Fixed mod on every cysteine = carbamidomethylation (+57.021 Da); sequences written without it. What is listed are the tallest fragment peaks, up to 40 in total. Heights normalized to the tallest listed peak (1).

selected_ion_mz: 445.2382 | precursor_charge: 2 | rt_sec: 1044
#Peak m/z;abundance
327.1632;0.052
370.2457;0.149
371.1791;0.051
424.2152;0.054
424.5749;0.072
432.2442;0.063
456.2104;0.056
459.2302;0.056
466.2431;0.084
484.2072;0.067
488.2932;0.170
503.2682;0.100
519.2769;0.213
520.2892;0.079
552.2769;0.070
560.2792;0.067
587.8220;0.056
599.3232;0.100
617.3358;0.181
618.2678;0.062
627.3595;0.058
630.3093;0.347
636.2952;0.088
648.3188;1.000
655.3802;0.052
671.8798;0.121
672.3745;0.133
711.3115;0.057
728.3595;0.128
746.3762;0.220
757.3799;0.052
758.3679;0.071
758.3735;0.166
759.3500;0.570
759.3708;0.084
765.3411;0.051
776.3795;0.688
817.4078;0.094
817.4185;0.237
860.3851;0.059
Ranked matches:
1. IQESGVQ(deam)K - 0.95
Elemental formula: C37H64N10O15 | Cleavages seen: 4 of 7 | Precursor neutral mass: 888.462 Da | Stretches of unproven order: G5-K8
Ion assignments: [(432.2442, "y4"), (519.2769, "y5"), (630.3093, "y6-H2O"), (648.3188, "y6"), (758.3679, "y7-H2O"), (759.3500, "y7-NH3"), (776.3795, "y7")]

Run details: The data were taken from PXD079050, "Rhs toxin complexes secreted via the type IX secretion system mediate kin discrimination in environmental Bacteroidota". Species: Chryseobacterium nematophagum. The sample: material: culture supernatant (secreted proteins); genotype: wild type; time: overnight culture; extract: TCA precipitation. Cleavage enzyme: trypsin. These spectra were measured on timsTOF HT.